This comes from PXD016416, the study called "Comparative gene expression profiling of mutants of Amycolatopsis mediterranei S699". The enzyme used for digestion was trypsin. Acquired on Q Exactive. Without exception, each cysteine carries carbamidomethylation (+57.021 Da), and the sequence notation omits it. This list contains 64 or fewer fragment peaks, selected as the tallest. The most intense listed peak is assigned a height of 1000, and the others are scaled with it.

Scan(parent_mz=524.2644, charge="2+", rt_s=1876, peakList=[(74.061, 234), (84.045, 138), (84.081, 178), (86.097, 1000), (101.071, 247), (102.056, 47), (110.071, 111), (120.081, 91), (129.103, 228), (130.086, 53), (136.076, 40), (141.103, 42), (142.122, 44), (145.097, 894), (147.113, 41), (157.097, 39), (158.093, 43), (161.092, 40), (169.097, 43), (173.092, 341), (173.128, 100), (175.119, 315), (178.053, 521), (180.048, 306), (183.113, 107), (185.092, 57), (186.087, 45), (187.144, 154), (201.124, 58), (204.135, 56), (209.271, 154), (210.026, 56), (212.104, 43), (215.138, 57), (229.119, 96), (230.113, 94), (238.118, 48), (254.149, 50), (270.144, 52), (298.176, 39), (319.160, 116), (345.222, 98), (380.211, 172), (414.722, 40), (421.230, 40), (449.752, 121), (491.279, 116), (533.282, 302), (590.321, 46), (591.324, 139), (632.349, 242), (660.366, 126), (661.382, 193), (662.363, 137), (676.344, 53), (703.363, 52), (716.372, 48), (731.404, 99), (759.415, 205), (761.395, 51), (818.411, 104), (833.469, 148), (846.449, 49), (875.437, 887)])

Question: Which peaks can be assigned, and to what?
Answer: {"175.12": "y1 +R", "533.28": "y4 +WTA", "632.35": "y5 +V", "761.40": "y6 +E", "818.41": "y7 +G", "875.44": "y8 +G", "173.09": "b2 +TA", "230.11": "b3 +G", "158.09": "y1-NH3", "212.10": "b3-H2O", "74.06": "a1", "145.10": "a2", "186.09": "AGG internal", "84.05": "immonium E-H2O", "102.06": "immonium E"}

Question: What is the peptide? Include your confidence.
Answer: TAGGEVWTAR - 99%

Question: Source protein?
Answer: Oxidoreductase (RAM_20735, A0A9R0NXT8), residues 237 to 246.

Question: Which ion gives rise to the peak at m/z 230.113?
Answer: m/z 230.113: b3, the first 3 residues (TAG), charge 1+.